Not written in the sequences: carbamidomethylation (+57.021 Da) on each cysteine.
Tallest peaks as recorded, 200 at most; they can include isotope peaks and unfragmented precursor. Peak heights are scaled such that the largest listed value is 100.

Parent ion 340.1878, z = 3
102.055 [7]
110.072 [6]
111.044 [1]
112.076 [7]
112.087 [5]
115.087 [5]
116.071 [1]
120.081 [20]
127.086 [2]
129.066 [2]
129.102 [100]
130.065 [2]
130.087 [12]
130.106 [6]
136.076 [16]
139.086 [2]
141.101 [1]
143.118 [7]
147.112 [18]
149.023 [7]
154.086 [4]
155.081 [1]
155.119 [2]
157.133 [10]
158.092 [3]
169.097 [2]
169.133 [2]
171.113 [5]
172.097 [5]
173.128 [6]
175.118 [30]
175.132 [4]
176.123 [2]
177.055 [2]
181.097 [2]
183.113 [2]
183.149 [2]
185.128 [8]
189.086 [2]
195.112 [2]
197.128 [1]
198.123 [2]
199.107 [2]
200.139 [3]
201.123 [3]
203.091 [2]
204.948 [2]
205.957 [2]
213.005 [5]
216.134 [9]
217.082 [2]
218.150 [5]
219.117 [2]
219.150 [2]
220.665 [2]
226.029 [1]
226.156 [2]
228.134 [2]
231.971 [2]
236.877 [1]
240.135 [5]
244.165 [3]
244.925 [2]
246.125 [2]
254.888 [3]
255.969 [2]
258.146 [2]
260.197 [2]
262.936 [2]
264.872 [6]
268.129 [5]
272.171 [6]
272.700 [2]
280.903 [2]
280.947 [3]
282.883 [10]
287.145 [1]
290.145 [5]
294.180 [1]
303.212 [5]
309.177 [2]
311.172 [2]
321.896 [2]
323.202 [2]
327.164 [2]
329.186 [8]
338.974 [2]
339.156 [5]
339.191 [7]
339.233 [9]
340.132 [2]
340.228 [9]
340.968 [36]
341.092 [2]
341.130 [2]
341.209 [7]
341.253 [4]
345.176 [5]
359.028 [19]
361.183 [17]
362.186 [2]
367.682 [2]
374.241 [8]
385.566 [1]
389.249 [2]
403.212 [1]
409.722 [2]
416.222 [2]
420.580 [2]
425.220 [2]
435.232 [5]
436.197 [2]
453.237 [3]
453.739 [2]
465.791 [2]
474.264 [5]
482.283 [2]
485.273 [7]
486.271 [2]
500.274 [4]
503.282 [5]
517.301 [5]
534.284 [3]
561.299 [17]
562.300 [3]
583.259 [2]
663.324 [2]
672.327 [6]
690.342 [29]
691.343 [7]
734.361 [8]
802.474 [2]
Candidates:
1. ISKESLADR, high
Modified residues: none; Formula: C42H75N13O16; Theoretical neutral mass: 1017.5455 Da; Precursor error: -3.8 ppm; Intensity explained: 22%; Bonds covered: 8 of 8; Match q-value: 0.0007; From protein: Heterogeneous nuclear ribonucleoprotein U-like protein 2 (Hnrnpul2, Q00PI9); Location: 387-395; Species: Mus musculus; Observed mass: 1017.542 Da
Peak annotations: 175.118 = y1; 290.145 = y2; 361.183 = y3; 181.097 = y3(2+); 474.264 = y4; 561.299 = y5; 690.342 = y6; 409.722 = y7(2+); 453.237 = y8(2+); 201.123 = b2; 158.092 = y1-17; 672.327 = y6-18; 183.113 = b2-18; 173.128 = a2; 327.164 = int. SKE-18; 345.176 = int. SKE; 102.055 = imm E; 112.087 = imm R-17; 176.123 = y1 M+1; 362.186 = y3 M+1; 453.739 = y8(2+) M+1; 562.300 = y5 M+1; 691.343 = y6 M+1

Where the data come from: The sample derives from Mus musculus. The digest was prepared with trypsin. The instrument was Q Exactive.